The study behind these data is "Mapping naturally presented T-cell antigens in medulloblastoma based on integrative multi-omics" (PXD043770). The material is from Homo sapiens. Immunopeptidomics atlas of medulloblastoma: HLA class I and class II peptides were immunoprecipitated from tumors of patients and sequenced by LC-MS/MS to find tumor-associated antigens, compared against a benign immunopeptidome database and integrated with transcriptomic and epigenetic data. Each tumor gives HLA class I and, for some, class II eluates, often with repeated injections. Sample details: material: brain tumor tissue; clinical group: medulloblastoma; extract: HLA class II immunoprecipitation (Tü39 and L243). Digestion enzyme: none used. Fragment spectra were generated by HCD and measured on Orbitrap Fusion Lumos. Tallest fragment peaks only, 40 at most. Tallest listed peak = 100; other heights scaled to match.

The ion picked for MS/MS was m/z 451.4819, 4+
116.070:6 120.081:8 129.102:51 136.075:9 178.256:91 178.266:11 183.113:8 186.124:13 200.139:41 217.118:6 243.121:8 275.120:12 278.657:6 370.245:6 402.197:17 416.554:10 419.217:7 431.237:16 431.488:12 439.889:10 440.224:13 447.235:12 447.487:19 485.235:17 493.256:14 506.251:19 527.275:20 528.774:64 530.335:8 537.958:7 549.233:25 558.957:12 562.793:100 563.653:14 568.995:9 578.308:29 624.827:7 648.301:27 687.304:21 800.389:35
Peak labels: 687.304 -> y6 | 800.389 -> y7 | 493.256 -> y9^2 | 528.774 -> y10^2 | 578.308 -> y11^2 | 186.124 -> b2 | 402.197 -> b4 | 549.233 -> b5 | 275.120 -> b5^2 | 648.301 -> b6 | 485.235 -> b5-CH4SO | 370.245 -> internal-KLQ
Peptide matches:
  KGSEM[Oxidation]VVAGKLQDRGPD (0.99)
Modifications: oxidation on M5
Elemental formula: C74H127N23O27S
Monoisotopic mass: 1801.8992 Da
Intensity explained: 34%
Observed mass: 1801.898 Da
Order taken from the database: K1-G2, S3-E4, G9-K10, Q12-D17